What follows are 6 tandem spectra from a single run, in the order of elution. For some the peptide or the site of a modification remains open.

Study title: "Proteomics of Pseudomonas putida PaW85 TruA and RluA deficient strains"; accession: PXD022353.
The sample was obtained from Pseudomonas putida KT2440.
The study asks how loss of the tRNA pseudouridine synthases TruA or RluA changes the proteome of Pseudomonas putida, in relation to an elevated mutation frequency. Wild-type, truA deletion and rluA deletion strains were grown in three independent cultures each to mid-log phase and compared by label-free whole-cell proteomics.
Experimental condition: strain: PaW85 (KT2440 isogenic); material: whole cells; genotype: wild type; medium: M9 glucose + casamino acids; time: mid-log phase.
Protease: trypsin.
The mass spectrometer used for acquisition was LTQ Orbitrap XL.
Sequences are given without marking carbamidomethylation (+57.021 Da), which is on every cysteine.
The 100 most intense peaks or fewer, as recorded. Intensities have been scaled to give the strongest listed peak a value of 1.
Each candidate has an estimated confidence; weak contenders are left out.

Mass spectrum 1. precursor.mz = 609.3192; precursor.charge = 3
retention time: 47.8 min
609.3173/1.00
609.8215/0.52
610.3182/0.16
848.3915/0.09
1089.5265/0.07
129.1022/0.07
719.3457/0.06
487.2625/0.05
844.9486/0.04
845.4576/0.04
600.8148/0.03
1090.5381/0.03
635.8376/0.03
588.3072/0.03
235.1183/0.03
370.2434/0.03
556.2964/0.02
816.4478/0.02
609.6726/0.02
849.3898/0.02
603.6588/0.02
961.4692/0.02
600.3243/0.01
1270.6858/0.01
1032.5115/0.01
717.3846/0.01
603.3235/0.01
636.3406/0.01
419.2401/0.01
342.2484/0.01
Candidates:
  QSSPVGLIM[+15.9949]LDIDFFK, probability 35%
Identified fragments: 129.1022 -> y1-H2O, 603.3235 -> precursor-H2O 3+, 603.6588 -> precursor-H2O 3+ isotope, 609.3173 -> precursor 3+, 635.8376 -> y10 2+, 636.3406 -> y10 2+ isotope, 1270.6858 -> b12

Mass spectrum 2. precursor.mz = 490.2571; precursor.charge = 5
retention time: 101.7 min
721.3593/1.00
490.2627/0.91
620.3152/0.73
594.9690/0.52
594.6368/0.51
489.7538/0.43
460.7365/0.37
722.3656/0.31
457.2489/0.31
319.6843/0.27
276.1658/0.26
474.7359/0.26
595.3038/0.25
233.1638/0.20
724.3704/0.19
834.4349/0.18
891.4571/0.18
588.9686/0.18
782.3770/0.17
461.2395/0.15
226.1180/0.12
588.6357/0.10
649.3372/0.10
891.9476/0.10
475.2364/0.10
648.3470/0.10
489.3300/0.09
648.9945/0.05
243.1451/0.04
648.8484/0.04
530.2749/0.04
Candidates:
  LFNKYPGIQRGDSHLTYGQPR, probability 50%
  LFNKYPAINRGDSHLTYGQPR, probability 40%
More than one sequence is compatible with the scan.
Identified fragments (top candidate): 226.1180 -> internal QP, 233.1638 -> a2, 243.1451 -> b2-H2O, 457.2489 -> y4, 594.6368 -> y16 3+, 594.9690 -> y16 3+ isotope, 595.3038 -> y16 3+ 2nd isotope, 620.3152 -> y5, 648.3470 -> b5-H2O, 648.9945 -> y17 3+, 649.3372 -> b5-NH3, 721.3593 -> y6, 722.3656 -> y6 isotope, 834.4349 -> y7, 891.4571 -> y16 2+

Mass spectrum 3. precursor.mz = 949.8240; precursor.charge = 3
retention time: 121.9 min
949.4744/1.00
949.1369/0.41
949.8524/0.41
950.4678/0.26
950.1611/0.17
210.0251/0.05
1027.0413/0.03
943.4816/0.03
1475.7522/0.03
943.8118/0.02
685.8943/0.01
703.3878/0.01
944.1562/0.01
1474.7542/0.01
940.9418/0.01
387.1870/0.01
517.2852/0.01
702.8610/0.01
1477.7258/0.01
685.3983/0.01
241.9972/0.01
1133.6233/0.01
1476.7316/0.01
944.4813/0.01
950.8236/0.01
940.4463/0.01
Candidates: not identified

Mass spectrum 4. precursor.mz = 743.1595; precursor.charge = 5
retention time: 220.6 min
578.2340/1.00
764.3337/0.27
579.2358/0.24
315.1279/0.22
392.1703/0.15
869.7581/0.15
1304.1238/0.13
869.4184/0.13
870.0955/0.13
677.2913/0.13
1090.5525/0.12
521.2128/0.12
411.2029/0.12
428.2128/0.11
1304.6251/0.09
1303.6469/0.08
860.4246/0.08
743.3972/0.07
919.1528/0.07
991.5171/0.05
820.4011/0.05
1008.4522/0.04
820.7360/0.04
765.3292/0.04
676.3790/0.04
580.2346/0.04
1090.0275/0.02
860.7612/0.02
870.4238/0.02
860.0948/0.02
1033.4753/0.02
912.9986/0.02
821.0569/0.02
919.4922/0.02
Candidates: no reliable match

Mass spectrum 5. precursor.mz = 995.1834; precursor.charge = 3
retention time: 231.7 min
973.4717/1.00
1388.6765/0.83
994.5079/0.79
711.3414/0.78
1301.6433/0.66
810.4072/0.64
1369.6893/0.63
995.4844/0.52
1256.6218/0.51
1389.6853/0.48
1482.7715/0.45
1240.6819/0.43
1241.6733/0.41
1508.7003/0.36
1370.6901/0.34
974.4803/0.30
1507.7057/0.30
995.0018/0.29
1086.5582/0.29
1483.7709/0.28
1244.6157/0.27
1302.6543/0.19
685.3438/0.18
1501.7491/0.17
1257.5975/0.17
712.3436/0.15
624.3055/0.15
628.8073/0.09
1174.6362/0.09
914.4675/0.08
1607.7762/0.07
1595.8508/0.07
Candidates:
  SELDRVVDIDGGLLLSGGTLYVSTYQGR, probability 85%
Chemical formula: C130H211N35O45
Identified fragments: 624.3055 -> y5, 628.8073 -> b12 2+, 685.3438 -> b13 2+, 711.3414 -> y6, 712.3436 -> y6 isotope, 810.4072 -> y7, 914.4675 -> b8, 973.4717 -> y8, 974.4803 -> y8 isotope, 1086.5582 -> y9, 1244.6157 -> y11, 1256.6218 -> b12, 1301.6433 -> y12, 1302.6543 -> y12 isotope, 1369.6893 -> b13, 1370.6901 -> b13 isotope, 1388.6765 -> y13, 1389.6853 -> y13 isotope, 1482.7715 -> b14, 1483.7709 -> b14 isotope, 1501.7491 -> y14, 1595.8508 -> b15

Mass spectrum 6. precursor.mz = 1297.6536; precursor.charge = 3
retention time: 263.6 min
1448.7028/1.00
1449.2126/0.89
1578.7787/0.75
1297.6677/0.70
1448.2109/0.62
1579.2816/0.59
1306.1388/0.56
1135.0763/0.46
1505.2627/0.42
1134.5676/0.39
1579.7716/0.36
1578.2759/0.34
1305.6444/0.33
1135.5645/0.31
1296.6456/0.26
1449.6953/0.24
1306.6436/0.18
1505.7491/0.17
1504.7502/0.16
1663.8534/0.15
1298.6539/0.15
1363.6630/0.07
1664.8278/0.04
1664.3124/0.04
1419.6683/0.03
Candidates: unassigned